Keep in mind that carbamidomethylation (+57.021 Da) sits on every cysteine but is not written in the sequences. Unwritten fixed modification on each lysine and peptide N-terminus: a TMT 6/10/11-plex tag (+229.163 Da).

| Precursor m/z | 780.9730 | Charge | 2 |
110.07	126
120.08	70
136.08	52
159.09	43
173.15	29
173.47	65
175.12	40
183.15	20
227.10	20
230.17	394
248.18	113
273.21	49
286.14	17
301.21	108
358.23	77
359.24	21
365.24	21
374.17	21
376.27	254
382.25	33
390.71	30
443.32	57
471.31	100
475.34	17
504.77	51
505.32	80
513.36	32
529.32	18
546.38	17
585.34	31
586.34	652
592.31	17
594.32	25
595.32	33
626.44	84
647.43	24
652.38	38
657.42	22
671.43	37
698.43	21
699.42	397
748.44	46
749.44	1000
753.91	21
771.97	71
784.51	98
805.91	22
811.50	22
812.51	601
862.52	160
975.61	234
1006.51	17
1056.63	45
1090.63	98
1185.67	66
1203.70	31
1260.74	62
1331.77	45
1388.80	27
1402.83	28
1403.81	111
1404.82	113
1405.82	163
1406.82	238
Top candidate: AGLDLLPFEK 0.99
Molecular formula: C68[13C]8H123N13[15N]2O19
Theoretical neutral mass: 1559.9329 Da
Error: -0.9 ppm
Cleavages seen: 9 of 9
Taxon: Chaetomium thermophilum
Labelled peaks: 376.27 = y1 | 505.32 = y2 | 652.38 = y3 | 749.44 = y4 | 862.52 = y5 | 975.61 = y6 | 1090.63 = y7 | 1260.74 = y9 | 301.21 = b1 | 358.23 = b2 | 471.31 = b3 | 586.34 = b4 | 699.42 = b5 | 812.51 = b6 | 1056.63 = b8 | 1185.67 = b9 | 273.21 = a1 | 443.32 = a3 | 671.43 = a5 | 784.51 = a6 | 771.97 = prec-H2O^2 | 286.14 = internal GLD | 374.17 = internal PFE | 120.08 = imm(F) | 230.17 = tag ion

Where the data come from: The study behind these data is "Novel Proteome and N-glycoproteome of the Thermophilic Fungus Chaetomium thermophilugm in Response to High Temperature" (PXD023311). Species of origin: Thermochaetoides thermophila. Protease for the digest: trypsin. Run on Q Exactive Plus, fragmented with HCD.